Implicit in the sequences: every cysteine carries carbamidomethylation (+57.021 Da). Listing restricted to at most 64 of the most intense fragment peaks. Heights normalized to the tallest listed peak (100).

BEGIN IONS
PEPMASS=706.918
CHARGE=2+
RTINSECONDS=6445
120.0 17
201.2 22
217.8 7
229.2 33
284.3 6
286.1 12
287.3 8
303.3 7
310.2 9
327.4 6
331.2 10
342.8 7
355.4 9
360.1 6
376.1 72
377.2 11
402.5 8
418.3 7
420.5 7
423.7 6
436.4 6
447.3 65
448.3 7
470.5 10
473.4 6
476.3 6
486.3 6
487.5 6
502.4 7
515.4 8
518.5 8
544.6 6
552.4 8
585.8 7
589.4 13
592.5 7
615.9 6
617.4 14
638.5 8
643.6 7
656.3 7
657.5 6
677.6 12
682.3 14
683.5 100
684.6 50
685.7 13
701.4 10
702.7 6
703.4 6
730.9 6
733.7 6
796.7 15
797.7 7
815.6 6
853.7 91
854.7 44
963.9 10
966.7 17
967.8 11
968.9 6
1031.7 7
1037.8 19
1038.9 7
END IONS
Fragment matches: 303.3: y3; 402.5: y4; 515.4: y5; 683.5: y7; 796.7: y8; 853.7: y9; 966.7: y10; 1037.8: y11; 229.2: b2; 376.1: b3; 447.3: b4; 617.4: b6; 201.2: a2; 589.4: a6; 377.2: b3 isotope; 448.3: b4 isotope; 684.6: y7 isotope; 797.7: y8 isotope; 854.7: y9 isotope; 967.8: y10 isotope; 1038.9: y11 isotope
Call: DLFAIGLPALVGAR 99%
Chemical formula: C66H109N17O17
Intensity explained: 65%
Cleavages seen: 9 of 13
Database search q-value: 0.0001
Residues whose order the peaks leave open: D1-L2, P8-A9, G12-R14

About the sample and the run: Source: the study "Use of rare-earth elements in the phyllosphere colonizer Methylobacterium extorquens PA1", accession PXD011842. Organism: Methylorubrum extorquens PA1. Recorded for this sample: strain: PA1; material: bacterial cells. Enzyme used for proteolysis: trypsin. Precursors were fragmented using HCD; instrument: Orbitrap Fusion. Fragment m/z values are accurate only to about 0.5.